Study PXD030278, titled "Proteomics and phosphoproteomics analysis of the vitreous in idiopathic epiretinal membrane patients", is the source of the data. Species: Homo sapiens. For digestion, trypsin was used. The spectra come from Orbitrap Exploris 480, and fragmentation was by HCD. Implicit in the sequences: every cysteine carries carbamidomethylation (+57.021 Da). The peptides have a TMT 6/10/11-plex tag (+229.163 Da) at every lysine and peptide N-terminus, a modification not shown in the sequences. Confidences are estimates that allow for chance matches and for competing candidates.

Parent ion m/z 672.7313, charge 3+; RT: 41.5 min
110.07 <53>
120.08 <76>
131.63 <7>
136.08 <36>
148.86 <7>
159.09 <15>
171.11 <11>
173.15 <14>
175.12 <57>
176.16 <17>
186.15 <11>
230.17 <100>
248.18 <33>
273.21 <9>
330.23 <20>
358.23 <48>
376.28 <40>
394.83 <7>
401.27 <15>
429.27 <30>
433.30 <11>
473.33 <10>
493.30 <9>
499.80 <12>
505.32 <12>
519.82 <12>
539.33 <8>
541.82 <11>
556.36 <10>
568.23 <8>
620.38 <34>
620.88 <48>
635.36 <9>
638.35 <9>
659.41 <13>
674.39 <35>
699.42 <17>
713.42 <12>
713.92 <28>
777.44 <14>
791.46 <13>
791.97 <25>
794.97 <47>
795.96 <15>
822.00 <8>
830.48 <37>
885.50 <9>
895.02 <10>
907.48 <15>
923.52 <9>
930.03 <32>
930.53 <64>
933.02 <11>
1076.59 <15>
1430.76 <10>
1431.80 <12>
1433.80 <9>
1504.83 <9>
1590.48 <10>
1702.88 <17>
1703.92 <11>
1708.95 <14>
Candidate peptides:
  QAPGKGLEWVGFIR [very high]
Modified residues: only the fixed ones
Mass error: -0.1 ppm
Intensity explained: 37%
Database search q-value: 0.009
Neutral mass: 2015.172 Da
Identified fragments: 120.08 immonium F, 159.09 immonium W, 175.12 y1, 230.17 cleaved tag, 330.23 a1, 358.23 b1, 401.27 a2, 429.27 b2, 620.38 b8++, 620.88 b8++ M+1, 713.42 b9++, 777.44 y6, 791.46 b11++, 1076.59 y9